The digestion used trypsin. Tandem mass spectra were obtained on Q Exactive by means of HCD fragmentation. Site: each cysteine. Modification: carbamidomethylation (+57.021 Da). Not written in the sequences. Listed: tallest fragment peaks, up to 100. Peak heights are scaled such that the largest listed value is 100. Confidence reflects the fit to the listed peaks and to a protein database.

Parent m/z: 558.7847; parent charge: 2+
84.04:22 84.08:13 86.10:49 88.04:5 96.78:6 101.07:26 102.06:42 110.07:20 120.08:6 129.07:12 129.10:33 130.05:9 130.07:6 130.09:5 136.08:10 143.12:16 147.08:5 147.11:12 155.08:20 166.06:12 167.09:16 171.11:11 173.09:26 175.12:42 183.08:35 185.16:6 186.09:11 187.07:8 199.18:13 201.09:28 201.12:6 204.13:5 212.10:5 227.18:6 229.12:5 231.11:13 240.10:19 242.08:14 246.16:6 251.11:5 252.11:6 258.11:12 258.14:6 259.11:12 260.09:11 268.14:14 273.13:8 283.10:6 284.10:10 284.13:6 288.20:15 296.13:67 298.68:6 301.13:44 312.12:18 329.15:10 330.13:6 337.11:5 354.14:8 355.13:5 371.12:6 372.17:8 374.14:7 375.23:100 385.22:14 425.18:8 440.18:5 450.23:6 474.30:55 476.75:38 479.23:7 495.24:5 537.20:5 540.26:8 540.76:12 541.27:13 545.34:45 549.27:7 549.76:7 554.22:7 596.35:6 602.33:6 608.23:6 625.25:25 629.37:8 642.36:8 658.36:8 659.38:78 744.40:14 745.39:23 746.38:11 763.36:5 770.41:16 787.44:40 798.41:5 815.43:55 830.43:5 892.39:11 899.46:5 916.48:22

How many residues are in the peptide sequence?
Peptide length = 10 residues.

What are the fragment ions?
375.23: y3, 659.38: y6, 474.30: y4, 86.10: imm(L/I), 545.34: y5, 102.06: a1, 175.12: y1, 787.44: y7, 183.08: b2-H2O, 201.09: b2, 101.07: imm(Q), 173.09: a2, 625.25: b6-H2O, 916.48: y8, 84.04: imm(E-H2O), 240.10: internal-EQ-H2O, 312.12: b3-H2O, 770.41: y7-NH3, 143.12: internal-AV-CO, 288.20: y2, 385.22: y7-H2O^2+, 258.11: internal-EQ, 186.09: internal-NA, 171.11: internal-AV, 329.15: internal-AEQ, 642.36: y6-NH3, 554.22: b5-H2O, 258.14: internal-AVS, 330.13: b3, 201.12: internal-SL, 450.23: y8-NH3^2+, 440.18: b4-H2O, 899.46: y8-NH3

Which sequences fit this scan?
EAEQNAVSLR - 99%
Another precursor seems to contribute: YHADVNLQR [z=2] - 301.13: b2, 372.17: b3, 629.37: y5, 744.40: y6, 815.43: y7